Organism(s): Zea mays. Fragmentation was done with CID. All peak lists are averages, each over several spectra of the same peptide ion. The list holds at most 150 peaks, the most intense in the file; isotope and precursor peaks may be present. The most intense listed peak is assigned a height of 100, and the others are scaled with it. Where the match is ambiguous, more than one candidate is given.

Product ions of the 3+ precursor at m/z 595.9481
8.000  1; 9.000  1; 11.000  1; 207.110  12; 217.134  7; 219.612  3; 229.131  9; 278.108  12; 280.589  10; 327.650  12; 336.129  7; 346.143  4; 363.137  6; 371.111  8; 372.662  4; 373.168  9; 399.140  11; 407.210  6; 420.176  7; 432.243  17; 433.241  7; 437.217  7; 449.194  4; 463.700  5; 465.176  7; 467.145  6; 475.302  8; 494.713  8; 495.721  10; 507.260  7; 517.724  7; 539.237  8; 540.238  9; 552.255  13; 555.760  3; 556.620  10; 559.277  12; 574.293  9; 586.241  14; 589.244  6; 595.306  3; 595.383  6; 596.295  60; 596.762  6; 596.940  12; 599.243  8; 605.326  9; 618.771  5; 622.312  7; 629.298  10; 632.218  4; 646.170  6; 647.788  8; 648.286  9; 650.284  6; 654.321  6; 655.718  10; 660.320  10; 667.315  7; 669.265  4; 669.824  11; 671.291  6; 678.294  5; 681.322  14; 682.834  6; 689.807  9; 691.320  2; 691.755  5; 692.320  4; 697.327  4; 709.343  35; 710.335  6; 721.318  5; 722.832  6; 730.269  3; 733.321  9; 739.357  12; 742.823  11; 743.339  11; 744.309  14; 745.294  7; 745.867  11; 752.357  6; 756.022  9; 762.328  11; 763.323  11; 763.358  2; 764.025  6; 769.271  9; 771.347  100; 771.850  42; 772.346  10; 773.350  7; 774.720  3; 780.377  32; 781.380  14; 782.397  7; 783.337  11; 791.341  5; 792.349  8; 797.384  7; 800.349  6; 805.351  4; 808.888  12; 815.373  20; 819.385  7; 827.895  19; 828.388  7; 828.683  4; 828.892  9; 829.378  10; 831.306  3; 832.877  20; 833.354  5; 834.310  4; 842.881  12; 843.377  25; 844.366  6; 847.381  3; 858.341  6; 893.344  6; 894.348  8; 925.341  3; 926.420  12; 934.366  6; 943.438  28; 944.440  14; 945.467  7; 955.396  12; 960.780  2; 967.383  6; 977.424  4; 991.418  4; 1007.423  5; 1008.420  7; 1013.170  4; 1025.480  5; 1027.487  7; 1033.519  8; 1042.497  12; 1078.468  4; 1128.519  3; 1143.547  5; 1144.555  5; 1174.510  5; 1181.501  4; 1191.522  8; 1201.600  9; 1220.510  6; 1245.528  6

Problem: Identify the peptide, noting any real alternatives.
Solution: MLGM[+15.9949]HGTVYANYAVDK - 0.99

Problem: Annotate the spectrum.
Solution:
217.134	a(2)
372.662	b(7)++
399.140	int. GM[+15.9949]HG
420.176	int. ANYA
432.243	y(4)
433.241	y(4) M+1
449.194	b(4)
494.713	b(9)-H2O++
539.237	b(10)++
552.255	y(15)+++
586.241	b(5)
660.320	y(12)-H2O++
669.265	b(12)-NH3++
691.320	y(6)-H2O
692.320	y(6)-NH3
709.343	y(6)
710.335	y(6) M+1
739.357	y(14)-CH4SO++
742.823	y(13)++
744.309	b(7)
762.328	y(14)-H2O++
763.358	y(7)-NH3
771.347	y(14)++
771.850	y(14)++ M+1
772.346	y(14)++ M+2
780.377	y(7)
781.380	y(7) M+1
782.397	y(7) M+2
815.373	a(8)
819.385	y(15)-NH3++
827.895	y(15)++
828.388	y(15)++ M+1
828.892	y(15)++ M+2
843.377	b(8)
844.366	b(8) M+1
926.420	y(8)-NH3
943.438	y(8)
944.440	y(8) M+1
1025.480	y(9)-NH3
1042.497	y(9)
1143.547	y(10)
1144.555	y(10) M+1
1174.510	b(11)-NH3
1191.522	b(11)